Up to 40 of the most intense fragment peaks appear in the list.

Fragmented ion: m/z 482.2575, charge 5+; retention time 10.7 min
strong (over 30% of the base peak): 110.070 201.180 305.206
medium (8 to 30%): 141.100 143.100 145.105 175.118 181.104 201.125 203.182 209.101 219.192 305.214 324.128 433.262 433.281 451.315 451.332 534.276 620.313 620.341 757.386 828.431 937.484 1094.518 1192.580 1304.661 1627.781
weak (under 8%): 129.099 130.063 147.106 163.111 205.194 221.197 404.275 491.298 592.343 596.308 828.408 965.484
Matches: {"(+304.21)-WEHAHEPLHADIDTK(+304.21)": "near certain, 99%"}
Elemental formula: C94[13C]14H163N29[15N]2O31
Error: -1.3 ppm
Share of listed intensity explained: 47%
Bond coverage: 10 of 14
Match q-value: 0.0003
Protein's organism: Arachis hypogaea
Order not shown by the fragments: H9-D11, I12-T14
Explained peaks: 110.070 imm(H) | 209.101 internal HA | 324.128 internal HAD | 451.315 y1 | 491.298 b1 | 592.343 a2 | 596.308 b7^2+ | 620.341 b2 | 757.386 b3 | 828.431 b4 | 937.484 a5 | 965.484 b5 | 1094.518 b6 | 1304.661 b8 | 1627.781 b11

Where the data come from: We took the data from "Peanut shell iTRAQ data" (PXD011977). The sample is from Arachis hypogaea. Recorded for this sample: run type: fraction series; material: shell; extract: high-pH reversed-phase peptide fraction; itraq channels: mixed treatment conditions. The proteins were cleaved with trypsin. Source instrument: TripleTOF 5600.